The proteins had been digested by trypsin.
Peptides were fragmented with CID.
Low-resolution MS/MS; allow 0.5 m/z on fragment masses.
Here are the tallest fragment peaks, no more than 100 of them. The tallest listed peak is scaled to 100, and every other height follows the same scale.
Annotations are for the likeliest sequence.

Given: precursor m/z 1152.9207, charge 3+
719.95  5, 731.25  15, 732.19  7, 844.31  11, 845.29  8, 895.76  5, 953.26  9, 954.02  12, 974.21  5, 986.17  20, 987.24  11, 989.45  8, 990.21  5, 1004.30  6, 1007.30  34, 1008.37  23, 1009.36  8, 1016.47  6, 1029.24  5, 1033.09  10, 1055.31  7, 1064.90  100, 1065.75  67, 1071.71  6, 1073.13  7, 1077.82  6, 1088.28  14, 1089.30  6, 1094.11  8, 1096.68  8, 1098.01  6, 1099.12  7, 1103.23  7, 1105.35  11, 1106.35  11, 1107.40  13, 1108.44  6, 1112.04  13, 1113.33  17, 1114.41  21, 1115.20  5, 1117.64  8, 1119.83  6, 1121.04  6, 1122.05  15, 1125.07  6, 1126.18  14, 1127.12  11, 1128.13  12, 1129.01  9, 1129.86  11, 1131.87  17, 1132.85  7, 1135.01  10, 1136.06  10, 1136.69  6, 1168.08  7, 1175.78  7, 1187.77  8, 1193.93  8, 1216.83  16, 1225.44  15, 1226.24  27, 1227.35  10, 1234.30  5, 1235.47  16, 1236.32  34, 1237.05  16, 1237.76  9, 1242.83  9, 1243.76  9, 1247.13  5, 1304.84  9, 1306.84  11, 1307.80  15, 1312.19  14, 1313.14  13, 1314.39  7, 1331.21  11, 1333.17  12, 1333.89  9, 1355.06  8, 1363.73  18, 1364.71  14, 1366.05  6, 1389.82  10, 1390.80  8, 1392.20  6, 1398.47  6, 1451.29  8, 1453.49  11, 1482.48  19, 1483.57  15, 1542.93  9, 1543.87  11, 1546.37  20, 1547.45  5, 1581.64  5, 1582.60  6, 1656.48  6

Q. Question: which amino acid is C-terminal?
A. Lysine, symbol K.

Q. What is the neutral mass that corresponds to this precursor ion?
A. A neutral mass of 3455.740 Da follows from (m/z − 1.00728) × 3.

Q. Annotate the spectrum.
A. 731.25 [y7]; 844.31 [y8 +I]; 1007.30 [y9 +Y]; 1106.35 [y10 +V]; 1033.09 [y19^2]; 1236.32 [y23^2]; 1304.84 [y24^2 +H]; 1333.17 [y25^2 +G]; 1389.82 [y26^2 +L]; 1453.49 [y28^2 +GA]; 1482.48 [y29^2 +G]; 1546.37 [y31^2 +GA]; 1581.64 [y32^2 +A]; 986.17 [b11]; 895.76 [b19^2]; 953.26 [b20^2 +D]; 1112.04 [b23^2 +TSE]; 1175.78 [b24^2 +Q]; 1225.44 [b25^2 +V]; 1306.84 [b26^2 +Y]; 1363.73 [y12 or b27^2]; 732.19 [y7+i]; 987.24 [b11+i]; 1008.37 [y9+i]

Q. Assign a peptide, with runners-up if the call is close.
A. M[Oxidation]FAGAGGALGHPPPDSPTLDTSEQVYISSLALLK
Est. probability: 0.99